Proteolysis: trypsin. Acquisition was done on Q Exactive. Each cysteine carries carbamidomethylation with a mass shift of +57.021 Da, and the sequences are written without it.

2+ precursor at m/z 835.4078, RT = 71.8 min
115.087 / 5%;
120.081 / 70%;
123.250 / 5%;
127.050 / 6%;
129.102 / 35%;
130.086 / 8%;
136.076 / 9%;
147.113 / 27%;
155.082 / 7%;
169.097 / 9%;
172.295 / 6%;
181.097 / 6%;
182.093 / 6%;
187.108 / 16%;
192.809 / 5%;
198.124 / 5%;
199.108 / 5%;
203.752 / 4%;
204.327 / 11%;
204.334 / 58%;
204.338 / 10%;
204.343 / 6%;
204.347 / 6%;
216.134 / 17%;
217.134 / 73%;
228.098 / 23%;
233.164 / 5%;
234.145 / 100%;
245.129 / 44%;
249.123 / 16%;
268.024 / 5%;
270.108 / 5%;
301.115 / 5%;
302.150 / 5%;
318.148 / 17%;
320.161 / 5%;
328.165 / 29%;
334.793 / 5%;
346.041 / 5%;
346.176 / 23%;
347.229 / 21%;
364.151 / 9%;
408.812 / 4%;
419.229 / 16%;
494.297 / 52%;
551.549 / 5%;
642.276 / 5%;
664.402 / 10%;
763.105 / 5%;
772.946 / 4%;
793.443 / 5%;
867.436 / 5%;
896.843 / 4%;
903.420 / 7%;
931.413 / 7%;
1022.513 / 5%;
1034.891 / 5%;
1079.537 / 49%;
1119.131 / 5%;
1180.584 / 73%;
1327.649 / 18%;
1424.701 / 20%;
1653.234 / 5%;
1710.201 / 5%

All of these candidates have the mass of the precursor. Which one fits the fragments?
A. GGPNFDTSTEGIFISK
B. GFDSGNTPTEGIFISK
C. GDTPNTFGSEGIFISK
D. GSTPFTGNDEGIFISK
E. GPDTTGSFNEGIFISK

D, namely GSTPFTGNDEGIFISK.

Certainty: secure, 99%
Fragment ions: 147.113 is y1, 234.145 is y2, 347.229 is y3, 494.297 is y4, 664.402 is y6, 793.443 is y7, 1022.513 is y9, 1079.537 is y10, 1180.584 is y11, 1327.649 is y12, 1424.701 is y13, 129.102 is y1-H2O, 130.086 is y1-NH3, 216.134 is y2-H2O, 127.050 is b2-H2O, 228.098 is b3-H2O, 181.097 is internal-TP-H2O, 199.108 is internal-TP, 217.134 is internal-PF-CO, 245.129 is internal-PF, 249.123 is internal-FT, 328.165 is internal-TPF-H2O, 346.176 is internal-TPF, 120.081 is immonium F